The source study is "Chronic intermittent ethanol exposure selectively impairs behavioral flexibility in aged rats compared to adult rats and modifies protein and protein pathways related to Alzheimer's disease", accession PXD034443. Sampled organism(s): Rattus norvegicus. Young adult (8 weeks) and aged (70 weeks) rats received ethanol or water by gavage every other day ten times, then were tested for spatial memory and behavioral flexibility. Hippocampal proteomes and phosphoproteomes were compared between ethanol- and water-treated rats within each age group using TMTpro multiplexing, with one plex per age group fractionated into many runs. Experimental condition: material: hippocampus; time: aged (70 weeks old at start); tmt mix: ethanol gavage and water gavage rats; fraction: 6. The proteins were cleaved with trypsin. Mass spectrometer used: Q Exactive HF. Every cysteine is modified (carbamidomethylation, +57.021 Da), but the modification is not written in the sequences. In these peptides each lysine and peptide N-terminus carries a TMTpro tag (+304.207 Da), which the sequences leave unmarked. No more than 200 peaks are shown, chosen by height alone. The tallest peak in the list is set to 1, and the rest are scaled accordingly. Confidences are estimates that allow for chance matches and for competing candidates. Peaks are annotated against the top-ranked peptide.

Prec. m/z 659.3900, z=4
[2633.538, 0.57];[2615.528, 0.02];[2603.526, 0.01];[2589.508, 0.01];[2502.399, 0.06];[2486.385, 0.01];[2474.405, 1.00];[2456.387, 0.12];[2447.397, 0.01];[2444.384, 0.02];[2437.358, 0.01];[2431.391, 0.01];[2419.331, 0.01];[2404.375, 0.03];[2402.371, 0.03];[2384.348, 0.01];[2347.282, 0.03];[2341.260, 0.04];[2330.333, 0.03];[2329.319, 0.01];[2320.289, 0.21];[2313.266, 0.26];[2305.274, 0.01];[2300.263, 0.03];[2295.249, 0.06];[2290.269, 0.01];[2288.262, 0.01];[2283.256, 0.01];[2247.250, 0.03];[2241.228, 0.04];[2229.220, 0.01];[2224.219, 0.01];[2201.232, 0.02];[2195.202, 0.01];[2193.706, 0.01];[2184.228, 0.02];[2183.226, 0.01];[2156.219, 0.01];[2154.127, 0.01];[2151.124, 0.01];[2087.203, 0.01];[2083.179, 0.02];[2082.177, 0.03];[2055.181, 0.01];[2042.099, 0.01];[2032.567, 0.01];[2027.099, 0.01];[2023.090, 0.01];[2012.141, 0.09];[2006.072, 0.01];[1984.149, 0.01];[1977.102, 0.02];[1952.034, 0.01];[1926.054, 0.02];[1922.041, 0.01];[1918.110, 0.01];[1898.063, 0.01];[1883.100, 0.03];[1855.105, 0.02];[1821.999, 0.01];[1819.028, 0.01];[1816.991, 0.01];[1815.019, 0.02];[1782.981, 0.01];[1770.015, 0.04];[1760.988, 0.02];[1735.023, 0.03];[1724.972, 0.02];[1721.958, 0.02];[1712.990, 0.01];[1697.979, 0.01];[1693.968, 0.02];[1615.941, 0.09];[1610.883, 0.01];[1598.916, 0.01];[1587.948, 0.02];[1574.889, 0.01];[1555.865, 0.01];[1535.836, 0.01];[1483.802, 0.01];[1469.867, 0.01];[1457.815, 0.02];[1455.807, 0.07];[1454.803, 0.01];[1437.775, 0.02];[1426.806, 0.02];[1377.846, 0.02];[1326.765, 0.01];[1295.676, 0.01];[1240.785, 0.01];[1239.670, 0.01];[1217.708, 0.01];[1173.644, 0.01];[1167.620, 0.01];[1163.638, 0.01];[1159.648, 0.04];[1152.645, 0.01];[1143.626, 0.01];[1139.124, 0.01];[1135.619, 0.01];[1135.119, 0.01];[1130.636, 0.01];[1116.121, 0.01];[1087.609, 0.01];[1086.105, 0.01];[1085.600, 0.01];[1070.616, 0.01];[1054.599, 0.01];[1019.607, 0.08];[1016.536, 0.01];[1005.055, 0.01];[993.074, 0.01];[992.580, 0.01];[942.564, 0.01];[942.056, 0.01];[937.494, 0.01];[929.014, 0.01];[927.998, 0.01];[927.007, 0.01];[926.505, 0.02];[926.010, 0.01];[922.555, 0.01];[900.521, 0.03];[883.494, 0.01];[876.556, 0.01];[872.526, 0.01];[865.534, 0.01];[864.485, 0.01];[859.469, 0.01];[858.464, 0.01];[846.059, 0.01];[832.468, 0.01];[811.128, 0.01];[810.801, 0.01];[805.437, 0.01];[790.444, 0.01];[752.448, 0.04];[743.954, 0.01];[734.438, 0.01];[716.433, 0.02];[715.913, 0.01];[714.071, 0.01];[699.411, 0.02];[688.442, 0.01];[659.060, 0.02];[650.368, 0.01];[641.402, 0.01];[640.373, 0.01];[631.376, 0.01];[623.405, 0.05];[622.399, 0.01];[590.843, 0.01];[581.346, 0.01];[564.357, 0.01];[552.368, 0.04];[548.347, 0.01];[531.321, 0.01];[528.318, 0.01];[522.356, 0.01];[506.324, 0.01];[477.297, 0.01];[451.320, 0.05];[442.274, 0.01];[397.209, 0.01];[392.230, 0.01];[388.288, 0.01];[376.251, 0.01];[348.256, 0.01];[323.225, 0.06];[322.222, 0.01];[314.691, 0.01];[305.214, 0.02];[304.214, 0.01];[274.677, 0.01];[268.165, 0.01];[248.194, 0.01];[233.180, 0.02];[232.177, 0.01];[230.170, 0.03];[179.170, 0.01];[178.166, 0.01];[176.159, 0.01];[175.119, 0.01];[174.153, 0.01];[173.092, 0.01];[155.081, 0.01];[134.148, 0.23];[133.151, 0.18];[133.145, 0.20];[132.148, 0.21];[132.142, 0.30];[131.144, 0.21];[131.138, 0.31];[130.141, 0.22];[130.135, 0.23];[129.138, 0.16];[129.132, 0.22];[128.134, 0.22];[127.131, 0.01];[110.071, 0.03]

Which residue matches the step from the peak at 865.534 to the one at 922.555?
The separation is 57.021, consistent with glycine (G) at residue mass 57.021.

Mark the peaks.
  451.320 y(1) +K
  552.368 y(2) +T
  623.405 y(3) +A
  752.448 y(4) +E
  865.534 y(5) +L
  922.555 y(6) +G
  1019.607 y(7) +P
  1735.023 y(11)
  640.373 y(13)+++ +PS
  2087.203 y(15) +PA
  548.347 b(2) +SR
  274.677 b(2)++
  716.433 b(4) +PA
  900.521 b(6) +PS
  1054.599 b(8) +PG
  743.954 b(9)++ +K
  1615.941 b(10) +E
  1712.990 b(11) +P
  1770.015 b(12) +G
  1883.100 b(13) +L
  942.056 b(13)++
  2012.141 b(14) +E
  2184.228 b(16) +AT
  734.438 y(4)-H2O
  1130.636 y(8)-H2O
  531.321 b(2)-NH3
  314.691 b(3)-NH3++
  699.411 b(4)-NH3
  883.494 b(6)-NH3
  1469.867 b(9)-NH3
  1598.916 b(10)-NH3
  688.442 a(4)
  872.526 a(6)
  1587.948 a(10)
  1855.105 a(13)
  1984.149 a(14)
  2156.219 a(16)
  305.214 intact tag
  127.131 tag reporter
  128.134 tag reporter
  129.132 tag reporter
  129.138 tag reporter
  130.135 tag reporter
  130.141 tag reporter
  131.138 tag reporter
  131.144 tag reporter
  132.142 tag reporter
  132.148 tag reporter
  133.145 tag reporter
  133.151 tag reporter
  134.148 tag reporter
  942.564 b(13)++ isotope

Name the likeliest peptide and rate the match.
SRPAPSPGKEPGLEATK - secure

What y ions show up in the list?
y1, y2, y3, y4, y5, y6, y7, y11, y13 and y15.

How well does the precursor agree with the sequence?
The theoretical m/z is 659.3903, which gives an error of -0.5 ppm.